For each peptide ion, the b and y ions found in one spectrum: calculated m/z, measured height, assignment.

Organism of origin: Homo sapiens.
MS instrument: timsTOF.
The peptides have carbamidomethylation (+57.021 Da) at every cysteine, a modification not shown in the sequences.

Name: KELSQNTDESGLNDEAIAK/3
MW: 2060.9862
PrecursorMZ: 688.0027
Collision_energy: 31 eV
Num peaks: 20
401.209 80 b7²⁺
402.271 63 y4
458.261 38 b4
458.722 76 b8²⁺
509.264 100 y10²⁺
523.243 59 b9²⁺
531.314 38 y5
586.320 56 b5
595.270 49 b11²⁺
646.341 63 y6
700.362 50 b6
760.384 60 y7
801.410 40 b7
866.387 97 b16²⁺
916.437 53 b8
930.489 42 y9
1017.521 54 y10
1189.533 47 b11
1261.591 40 y12
1302.617 11 b12

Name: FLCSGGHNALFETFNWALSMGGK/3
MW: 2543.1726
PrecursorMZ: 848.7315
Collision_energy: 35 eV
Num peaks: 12
392.196 39 y4
421.190 100 b3
479.228 26 y5
555.774 100 y10²⁺
592.312 12 y6
663.349 73 y7
849.429 53 y8
976.941 91 b17²⁺
1057.488 53 b10
1110.540 11 y10
1142.517 63 y21²⁺
1204.557 55 b11

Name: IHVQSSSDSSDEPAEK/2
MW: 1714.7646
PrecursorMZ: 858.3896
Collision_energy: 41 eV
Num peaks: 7
444.245 41 y4
573.288 32 y5
652.341 100 b6
854.400 30 b8
941.432 37 b9
1064.438 31 y10
1143.491 52 b11

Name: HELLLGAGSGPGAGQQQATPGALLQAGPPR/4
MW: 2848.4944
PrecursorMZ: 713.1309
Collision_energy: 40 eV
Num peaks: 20
369.224 55 y3
380.193 48 b3
396.224 57 b8²⁺
426.246 59 y4
426.259 52 y8²⁺
493.277 47 b4
497.283 36 y5
606.361 7 b5
625.342 40 y6
663.382 79 b6
734.420 40 b7
737.376 48 b16²⁺
738.426 100 y7
791.441 19 b8
851.510 44 y8
878.473 32 b9
935.495 33 b10
958.011 57 y20²⁺
979.568 49 y10
1076.621 13 y11

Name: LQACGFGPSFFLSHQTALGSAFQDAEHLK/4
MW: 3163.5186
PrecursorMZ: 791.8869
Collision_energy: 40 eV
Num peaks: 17
397.256 35 y3
420.714 62 y7²⁺
473.218 54 b4
494.248 53 y8²⁺
530.239 100 b5
573.283 60 y10²⁺
597.336 9 y5
677.308 50 b6
712.362 54 y6
734.329 8 b7
808.407 15 y15²⁺
840.421 91 y7
918.414 31 b9
987.489 22 y8
1065.482 49 b10
1145.559 67 y10
1244.616 10 y23²⁺

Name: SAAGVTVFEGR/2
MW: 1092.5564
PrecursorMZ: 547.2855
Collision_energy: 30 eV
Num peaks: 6
508.251 74 y4
607.320 100 y5
708.367 97 y6
807.436 47 y7
864.457 12 y8
935.495 92 y9

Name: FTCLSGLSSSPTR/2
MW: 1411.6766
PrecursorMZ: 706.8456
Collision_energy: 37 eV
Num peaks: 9
409.154 59 b3
522.238 42 b4
547.283 75 y5
634.315 47 y6
666.292 32 b6
747.400 36 y7
804.421 23 y8
891.453 100 y9
1164.568 18 y11

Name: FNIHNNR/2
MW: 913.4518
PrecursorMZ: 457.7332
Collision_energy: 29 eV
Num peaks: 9
262.119 4 b2
289.162 58 y2
403.205 43 y3
512.262 45 b4
540.264 88 y4
626.305 30 b5
653.348 100 y5
740.347 24 b6
767.391 75 y6